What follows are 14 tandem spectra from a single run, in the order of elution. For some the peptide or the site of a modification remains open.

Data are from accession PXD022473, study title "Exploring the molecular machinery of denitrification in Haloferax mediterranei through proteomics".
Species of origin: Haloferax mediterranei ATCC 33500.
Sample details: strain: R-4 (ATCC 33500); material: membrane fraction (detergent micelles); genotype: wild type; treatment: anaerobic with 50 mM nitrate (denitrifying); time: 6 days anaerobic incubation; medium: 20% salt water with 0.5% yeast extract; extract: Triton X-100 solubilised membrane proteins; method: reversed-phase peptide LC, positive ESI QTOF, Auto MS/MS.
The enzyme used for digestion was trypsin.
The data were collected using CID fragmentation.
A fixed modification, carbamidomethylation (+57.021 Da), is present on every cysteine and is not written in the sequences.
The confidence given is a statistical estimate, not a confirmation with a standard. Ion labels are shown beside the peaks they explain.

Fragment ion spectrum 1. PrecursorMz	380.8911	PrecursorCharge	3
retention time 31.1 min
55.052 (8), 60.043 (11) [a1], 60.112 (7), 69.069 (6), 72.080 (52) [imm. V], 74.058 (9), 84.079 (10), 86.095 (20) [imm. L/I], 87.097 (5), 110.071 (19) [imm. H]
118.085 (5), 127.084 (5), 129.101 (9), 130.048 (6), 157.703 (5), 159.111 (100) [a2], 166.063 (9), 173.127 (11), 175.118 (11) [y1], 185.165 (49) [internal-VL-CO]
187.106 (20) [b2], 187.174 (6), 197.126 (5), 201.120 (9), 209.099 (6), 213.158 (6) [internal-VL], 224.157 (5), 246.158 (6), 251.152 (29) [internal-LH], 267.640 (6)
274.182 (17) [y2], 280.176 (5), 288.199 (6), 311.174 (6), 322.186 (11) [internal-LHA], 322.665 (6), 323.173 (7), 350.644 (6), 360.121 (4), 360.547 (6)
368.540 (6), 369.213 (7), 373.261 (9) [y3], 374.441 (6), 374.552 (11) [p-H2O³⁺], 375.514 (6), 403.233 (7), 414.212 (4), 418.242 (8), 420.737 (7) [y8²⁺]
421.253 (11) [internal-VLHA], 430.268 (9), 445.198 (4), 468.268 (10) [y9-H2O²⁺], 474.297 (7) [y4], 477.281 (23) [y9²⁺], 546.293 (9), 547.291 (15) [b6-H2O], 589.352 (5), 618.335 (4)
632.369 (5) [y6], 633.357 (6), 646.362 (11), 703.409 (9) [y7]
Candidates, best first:
  SVLHAGTTVVR isolated at M+1 - very high, 99%
Calculated monoisotopic mass: 1138.6459 Da
Bonds covered: 8 of 10
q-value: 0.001

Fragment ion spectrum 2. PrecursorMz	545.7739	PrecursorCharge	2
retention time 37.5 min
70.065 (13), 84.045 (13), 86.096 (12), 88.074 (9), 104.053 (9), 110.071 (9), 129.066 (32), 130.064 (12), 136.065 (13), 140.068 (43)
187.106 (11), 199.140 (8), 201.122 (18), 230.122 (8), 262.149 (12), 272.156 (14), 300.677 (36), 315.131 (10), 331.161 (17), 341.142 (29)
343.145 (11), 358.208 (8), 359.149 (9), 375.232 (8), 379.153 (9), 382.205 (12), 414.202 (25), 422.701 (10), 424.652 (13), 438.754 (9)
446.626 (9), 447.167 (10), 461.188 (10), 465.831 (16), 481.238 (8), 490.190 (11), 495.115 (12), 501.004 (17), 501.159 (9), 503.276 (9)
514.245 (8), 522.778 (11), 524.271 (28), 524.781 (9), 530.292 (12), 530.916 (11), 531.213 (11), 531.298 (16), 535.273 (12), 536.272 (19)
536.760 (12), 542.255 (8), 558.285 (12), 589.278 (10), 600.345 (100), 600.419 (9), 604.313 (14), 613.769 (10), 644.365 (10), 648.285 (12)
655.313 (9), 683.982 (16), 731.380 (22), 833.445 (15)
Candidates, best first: unknown

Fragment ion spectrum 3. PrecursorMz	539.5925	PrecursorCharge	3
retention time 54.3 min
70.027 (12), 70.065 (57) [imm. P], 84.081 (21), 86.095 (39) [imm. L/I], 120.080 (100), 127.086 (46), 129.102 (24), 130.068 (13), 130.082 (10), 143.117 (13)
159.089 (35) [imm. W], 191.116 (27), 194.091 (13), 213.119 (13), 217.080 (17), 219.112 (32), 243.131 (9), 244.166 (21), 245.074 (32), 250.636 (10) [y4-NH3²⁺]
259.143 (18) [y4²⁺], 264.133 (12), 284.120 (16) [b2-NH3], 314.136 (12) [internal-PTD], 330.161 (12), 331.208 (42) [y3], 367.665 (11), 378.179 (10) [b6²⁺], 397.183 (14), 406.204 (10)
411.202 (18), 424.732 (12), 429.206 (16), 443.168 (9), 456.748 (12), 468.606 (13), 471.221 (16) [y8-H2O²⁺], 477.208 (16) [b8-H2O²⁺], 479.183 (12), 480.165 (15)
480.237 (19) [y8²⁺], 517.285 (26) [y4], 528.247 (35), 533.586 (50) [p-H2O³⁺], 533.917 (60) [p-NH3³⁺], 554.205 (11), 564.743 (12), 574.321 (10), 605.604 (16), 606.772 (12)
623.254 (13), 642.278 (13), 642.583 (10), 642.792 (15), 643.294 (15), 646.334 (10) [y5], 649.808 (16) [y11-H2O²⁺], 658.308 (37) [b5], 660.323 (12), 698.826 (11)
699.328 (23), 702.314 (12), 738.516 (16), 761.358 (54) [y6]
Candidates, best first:
  K(carb)ELDEPTDEWGVR - moderate, 75%
  anything else - very low, 25%

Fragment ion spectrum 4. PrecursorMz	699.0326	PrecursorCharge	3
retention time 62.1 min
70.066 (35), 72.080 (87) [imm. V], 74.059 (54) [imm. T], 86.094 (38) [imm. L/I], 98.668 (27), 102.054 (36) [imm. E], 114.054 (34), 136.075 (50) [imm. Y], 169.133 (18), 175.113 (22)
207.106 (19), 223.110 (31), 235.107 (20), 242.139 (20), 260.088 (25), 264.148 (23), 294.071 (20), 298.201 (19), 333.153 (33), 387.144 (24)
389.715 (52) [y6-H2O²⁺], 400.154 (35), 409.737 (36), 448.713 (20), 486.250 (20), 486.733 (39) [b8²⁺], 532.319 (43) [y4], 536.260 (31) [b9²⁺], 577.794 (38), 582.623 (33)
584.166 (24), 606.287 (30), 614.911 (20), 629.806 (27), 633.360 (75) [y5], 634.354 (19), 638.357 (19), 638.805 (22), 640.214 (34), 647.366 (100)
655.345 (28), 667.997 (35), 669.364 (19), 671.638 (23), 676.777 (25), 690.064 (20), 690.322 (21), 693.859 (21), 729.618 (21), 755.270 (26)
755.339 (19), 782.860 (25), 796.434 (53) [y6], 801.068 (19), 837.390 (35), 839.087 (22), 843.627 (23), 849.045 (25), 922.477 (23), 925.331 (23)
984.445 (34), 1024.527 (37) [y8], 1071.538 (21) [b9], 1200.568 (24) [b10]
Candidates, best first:
  VERIDEETVEVYTSVK(carb)R - low, 40%
  anything else - low, 60%

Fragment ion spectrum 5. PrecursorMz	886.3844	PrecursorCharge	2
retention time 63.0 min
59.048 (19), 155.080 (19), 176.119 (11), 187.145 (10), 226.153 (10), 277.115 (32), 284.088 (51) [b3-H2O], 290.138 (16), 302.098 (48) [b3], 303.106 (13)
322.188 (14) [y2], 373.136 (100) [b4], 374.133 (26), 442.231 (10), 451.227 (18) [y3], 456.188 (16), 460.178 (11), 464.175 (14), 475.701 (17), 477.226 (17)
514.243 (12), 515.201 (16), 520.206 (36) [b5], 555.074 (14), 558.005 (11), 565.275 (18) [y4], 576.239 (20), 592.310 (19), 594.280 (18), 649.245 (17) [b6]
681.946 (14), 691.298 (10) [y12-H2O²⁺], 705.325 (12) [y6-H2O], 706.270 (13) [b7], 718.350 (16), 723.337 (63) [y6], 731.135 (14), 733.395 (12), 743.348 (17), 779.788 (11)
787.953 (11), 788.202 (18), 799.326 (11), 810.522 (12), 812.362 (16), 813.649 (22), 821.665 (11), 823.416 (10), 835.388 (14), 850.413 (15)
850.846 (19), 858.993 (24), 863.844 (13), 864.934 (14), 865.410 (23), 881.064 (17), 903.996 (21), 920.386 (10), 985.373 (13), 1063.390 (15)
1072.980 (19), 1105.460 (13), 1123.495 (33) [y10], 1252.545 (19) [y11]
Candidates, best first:
  (fo)-ASDAFEGEDVSANEFR - high, 90%
Calculated monoisotopic mass: 1770.7333 Da
Bonds covered: 9 of 15
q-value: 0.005
From protein: Poly(3-hydroxyalkanoate) polymerase subunit PhaE (phaE, I3R9Z3)

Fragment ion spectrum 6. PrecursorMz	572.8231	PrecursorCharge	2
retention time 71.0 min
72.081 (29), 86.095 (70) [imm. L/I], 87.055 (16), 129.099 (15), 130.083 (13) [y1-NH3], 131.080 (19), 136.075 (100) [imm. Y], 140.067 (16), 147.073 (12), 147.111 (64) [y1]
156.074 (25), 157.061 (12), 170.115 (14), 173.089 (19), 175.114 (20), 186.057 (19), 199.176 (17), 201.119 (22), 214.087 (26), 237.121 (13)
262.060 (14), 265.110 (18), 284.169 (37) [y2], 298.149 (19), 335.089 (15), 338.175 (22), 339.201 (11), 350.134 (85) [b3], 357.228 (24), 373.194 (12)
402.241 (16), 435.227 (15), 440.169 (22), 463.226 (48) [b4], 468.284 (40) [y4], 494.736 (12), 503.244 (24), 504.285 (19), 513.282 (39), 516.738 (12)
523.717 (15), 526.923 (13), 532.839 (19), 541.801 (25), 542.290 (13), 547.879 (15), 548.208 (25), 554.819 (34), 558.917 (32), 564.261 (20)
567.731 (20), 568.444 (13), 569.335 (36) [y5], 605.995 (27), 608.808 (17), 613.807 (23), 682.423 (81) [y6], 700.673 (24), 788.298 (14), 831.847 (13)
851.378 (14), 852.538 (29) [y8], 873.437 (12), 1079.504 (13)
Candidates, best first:
  (fo)-TYGILTAIHK - high, 90%
Calculated monoisotopic mass: 1143.6288 Da
Bonds covered: 7 of 9
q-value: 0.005
From protein: A-type ATP synthase subunit A (atpA, I3R1D1)

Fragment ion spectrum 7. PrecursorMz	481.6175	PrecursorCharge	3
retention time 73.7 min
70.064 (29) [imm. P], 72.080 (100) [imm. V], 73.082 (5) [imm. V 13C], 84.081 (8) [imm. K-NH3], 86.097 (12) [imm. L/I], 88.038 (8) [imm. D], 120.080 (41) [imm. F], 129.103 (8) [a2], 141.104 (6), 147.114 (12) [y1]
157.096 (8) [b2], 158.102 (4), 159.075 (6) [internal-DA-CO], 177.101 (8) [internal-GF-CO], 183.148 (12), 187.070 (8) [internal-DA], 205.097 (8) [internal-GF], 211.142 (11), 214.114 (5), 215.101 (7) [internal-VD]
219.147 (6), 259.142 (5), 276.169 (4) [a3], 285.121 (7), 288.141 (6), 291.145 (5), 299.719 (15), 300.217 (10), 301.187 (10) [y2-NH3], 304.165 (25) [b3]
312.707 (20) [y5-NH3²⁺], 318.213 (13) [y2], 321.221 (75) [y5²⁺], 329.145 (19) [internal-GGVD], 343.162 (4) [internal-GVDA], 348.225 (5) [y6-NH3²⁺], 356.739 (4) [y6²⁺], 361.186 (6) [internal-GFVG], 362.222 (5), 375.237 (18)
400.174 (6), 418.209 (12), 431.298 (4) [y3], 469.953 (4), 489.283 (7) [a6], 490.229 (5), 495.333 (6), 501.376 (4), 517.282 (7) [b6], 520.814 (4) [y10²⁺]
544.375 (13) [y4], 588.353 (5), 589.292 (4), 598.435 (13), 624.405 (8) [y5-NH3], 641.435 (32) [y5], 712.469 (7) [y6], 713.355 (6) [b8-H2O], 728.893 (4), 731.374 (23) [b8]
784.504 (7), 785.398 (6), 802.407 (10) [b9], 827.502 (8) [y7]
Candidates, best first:
  VGFVGGVDAPLIK(carb)K - moderate, 80%
  VGFVGGVDAPLIKK(carb) - very low, 10%
These differ only in where the modification sits.
From protein: ABC transporter (HFX_1477, I3R4M5)

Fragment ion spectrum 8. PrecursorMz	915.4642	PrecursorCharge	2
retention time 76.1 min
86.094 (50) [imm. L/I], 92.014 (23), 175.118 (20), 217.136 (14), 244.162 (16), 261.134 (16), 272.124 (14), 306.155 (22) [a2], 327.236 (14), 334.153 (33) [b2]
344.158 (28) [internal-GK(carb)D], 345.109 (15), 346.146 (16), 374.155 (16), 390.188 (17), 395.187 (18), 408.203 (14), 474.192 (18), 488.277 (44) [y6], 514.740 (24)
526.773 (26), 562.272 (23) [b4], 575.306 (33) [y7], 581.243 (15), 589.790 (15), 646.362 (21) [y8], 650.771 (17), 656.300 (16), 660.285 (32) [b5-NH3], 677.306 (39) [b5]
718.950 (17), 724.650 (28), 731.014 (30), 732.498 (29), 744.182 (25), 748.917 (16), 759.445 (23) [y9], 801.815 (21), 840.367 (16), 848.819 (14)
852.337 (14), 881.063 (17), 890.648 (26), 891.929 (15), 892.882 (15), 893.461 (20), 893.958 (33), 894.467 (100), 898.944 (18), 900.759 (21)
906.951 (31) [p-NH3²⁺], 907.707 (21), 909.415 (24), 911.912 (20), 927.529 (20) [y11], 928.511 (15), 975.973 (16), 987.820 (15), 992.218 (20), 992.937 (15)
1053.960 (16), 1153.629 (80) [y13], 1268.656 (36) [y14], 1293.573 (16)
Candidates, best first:
  WFGK(carb)DPEPALASGLGGGK - low, 40%
  anything else - low, 60%

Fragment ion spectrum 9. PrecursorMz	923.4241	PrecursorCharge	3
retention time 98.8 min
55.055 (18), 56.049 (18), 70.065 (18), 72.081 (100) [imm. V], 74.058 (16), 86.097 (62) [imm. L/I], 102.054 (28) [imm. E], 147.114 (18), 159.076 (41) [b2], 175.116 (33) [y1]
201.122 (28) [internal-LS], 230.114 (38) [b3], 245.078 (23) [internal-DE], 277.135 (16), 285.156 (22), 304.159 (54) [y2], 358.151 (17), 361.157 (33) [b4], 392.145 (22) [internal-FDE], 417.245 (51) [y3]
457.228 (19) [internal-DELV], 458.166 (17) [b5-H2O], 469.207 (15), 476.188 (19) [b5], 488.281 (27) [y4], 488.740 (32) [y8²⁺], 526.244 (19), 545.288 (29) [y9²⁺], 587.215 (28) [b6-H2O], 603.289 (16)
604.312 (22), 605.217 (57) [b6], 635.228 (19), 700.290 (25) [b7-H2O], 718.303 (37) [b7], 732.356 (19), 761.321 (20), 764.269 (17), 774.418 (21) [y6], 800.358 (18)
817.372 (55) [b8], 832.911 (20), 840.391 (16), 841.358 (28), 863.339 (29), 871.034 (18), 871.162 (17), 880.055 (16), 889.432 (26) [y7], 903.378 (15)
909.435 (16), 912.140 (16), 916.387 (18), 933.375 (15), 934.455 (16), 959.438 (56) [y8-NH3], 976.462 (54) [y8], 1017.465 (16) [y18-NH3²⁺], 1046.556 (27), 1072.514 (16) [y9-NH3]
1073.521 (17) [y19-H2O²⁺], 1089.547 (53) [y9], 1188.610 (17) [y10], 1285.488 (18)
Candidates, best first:
  SAAMDELVDEGAFDEVLSDK(carb)DAIER - high, 90%
Calculated monoisotopic mass: 2767.2494 Da
Bonds covered: 16 of 24
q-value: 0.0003
From protein: Phage-shock protein (pspA, I3R7X6)

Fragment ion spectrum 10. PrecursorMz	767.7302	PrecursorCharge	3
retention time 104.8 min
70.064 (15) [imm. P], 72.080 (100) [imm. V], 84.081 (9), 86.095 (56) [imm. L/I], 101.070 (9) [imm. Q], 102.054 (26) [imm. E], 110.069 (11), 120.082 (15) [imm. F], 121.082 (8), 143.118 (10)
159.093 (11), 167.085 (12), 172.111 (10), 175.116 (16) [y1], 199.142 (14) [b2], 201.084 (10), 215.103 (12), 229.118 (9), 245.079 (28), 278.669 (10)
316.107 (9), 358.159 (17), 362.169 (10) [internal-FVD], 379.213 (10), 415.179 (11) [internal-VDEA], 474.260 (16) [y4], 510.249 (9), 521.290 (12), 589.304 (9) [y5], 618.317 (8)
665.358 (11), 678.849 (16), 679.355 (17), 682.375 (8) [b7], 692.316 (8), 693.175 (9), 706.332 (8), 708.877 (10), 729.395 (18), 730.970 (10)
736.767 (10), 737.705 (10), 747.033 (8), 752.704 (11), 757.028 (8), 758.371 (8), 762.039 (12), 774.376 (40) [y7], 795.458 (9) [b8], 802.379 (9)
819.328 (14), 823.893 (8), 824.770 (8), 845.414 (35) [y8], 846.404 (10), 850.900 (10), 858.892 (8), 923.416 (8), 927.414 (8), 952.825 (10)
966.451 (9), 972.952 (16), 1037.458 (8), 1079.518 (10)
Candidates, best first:
  VVGPDLTIFVDEAVAGQDAVER isolated at M+1 - high, 90%
Calculated monoisotopic mass: 2299.1696 Da
Bonds covered: 8 of 21
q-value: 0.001
From protein: Signal recognition particle receptor FtsY (ftsY, I3R0W3)

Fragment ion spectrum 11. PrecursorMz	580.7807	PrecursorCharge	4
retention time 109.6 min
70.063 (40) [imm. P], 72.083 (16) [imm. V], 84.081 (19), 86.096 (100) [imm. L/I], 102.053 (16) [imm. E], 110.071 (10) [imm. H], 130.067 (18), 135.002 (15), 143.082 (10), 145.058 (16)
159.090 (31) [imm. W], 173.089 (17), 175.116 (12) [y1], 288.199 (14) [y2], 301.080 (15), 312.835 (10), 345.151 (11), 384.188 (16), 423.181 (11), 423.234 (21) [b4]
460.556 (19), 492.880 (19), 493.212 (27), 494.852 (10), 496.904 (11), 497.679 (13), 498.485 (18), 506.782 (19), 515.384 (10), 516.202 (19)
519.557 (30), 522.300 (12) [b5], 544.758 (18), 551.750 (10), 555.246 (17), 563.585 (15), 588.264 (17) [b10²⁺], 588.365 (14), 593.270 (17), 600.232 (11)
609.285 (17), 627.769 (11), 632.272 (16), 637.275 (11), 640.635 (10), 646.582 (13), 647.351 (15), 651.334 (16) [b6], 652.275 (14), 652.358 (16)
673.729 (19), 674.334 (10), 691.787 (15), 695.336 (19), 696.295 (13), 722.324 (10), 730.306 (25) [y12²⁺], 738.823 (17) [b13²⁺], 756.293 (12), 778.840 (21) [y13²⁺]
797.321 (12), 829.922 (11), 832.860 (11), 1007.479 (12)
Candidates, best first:
  HATLVELPFEEGDWADAILR, carrying a calcium ion in place of two protons (+37.947 Da) at an undetermined site - low, 40%
  anything else - low, 60%

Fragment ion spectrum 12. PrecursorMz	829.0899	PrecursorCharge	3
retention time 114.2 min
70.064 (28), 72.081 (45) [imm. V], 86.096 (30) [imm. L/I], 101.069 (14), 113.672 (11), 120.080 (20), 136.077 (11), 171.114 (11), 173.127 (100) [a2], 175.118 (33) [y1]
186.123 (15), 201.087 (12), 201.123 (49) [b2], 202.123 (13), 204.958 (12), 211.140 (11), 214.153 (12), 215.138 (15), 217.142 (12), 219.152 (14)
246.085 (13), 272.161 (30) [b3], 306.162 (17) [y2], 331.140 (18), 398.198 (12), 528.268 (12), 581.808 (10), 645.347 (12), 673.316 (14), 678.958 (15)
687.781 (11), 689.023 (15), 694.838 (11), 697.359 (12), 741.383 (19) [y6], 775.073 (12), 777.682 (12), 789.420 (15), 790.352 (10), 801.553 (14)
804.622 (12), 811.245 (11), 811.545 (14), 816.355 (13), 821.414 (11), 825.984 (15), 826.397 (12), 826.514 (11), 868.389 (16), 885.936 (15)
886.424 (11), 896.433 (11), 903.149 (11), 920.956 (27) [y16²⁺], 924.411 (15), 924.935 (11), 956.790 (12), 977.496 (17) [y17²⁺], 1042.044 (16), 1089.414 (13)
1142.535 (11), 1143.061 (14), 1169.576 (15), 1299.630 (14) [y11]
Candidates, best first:
  TVAMQIAELLDMNVVDQAHVMR isolated at M+1 - high, 85%
  anything else - very low, 15%
Calculated monoisotopic mass: 2483.2335 Da
Bonds covered: 8 of 21
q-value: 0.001
From protein: Glutamyl-tRNA(Gln) amidotransferase subunit E (gatE, I3R8K8)

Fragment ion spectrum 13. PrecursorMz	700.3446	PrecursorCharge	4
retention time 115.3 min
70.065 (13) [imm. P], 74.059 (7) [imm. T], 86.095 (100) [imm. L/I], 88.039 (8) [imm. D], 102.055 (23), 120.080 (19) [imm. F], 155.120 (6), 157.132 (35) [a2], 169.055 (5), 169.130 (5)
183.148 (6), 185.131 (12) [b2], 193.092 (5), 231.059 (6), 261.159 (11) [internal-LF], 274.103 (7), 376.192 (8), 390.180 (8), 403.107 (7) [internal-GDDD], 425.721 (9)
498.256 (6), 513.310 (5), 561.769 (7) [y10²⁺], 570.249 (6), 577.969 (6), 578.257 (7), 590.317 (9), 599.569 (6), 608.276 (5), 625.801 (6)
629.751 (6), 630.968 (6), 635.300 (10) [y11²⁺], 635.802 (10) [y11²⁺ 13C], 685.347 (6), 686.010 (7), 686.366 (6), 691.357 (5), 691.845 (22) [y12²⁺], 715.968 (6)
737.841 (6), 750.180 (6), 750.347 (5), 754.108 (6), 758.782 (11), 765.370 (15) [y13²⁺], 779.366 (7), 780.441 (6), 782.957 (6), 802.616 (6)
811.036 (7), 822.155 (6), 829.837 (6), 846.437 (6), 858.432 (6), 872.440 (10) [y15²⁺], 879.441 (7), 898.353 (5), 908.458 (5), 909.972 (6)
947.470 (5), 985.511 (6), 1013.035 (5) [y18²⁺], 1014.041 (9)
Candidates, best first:
  AIGDDDADPLATLFLFTADHADHLSR isolated at M+1 - high, 90%
Calculated monoisotopic mass: 2796.3355 Da
Bonds covered: 7 of 25
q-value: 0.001
From protein: Probable thymidylate kinase (tmk, I3R6U2)

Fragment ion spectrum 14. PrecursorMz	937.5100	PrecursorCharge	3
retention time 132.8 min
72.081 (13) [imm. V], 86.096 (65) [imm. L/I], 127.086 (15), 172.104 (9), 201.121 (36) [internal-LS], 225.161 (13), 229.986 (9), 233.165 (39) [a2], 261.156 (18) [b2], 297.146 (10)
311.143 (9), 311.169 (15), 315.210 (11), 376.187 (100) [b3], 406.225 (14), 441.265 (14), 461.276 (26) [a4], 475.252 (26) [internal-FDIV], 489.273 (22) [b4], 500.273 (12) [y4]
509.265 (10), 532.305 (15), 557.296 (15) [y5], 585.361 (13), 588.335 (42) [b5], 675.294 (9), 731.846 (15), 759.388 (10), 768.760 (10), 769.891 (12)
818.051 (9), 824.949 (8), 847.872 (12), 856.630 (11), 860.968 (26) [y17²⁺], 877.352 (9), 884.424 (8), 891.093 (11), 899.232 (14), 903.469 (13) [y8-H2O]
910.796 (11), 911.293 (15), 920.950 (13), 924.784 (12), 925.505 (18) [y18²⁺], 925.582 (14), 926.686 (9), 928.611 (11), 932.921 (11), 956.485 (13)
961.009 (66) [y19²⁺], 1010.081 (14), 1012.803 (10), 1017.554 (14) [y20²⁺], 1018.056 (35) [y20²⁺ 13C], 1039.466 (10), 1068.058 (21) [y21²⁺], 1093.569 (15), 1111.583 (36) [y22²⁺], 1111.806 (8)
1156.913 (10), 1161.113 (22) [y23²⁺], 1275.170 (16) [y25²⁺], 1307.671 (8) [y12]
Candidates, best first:
  LFDIVSTLAESGVAVVLSSHNLGPVER isolated at M+1 - high, 90%
Calculated monoisotopic mass: 2808.5022 Da
Bonds covered: 12 of 26
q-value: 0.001
From protein: ABC transporter ATP-binding protein (abc12A, I3R2X6)